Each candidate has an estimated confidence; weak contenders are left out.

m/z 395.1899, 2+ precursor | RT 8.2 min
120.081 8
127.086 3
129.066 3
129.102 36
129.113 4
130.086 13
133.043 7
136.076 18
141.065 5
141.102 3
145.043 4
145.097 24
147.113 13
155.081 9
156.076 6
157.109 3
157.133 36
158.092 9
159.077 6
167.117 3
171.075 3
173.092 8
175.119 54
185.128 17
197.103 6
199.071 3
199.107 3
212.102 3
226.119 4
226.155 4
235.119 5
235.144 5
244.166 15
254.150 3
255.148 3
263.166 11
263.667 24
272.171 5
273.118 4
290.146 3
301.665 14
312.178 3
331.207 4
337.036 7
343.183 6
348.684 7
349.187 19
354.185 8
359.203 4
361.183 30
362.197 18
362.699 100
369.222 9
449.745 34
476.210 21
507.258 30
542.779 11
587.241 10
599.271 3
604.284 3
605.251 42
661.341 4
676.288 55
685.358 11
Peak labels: y1+ (175.119) | y2+ (290.146) | y3+ (361.183) | y4+ (476.210) | y5+ (605.251) | y6+ (676.288) | b2+ (185.128) | y1-H2O+ (157.109) | y1-NH3+ (158.092) | y2-NH3+ (273.118) | y5-H2O+ (587.241) | b2-H2O+ (167.117) | a2+ (157.133) | imm(R) (129.113)
Candidates:
1) IAEDADR (0.99)
Precursor error: -1.5 ppm; Share of listed intensity explained: 34%; Bond coverage: 6 of 6; From protein: Tropomyosin alpha-1 chain (Tpm1, P58771); Neutral mass: 788.365 Da; Termini: one end was not made by the enzyme; Stretches of unproven order: none

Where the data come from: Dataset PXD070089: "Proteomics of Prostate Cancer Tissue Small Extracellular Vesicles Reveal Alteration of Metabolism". The analysed material came from Mus musculus. sEVs isolated by ultracentrifugation with an iodixanol cushion; urea lysis, reduction and alkylation, acetone precipitation, trypsin digestion, C18 desalting; label-free LC-MS/MS on a Q Exactive HF. Sample details: material: prostate tissue small extracellular vesicles; extract: ultracentrifugation with iodixanol density cushion. The peptides come from proteins digested with trypsin. Instrument: Q Exactive HF; fragmentation: HCD.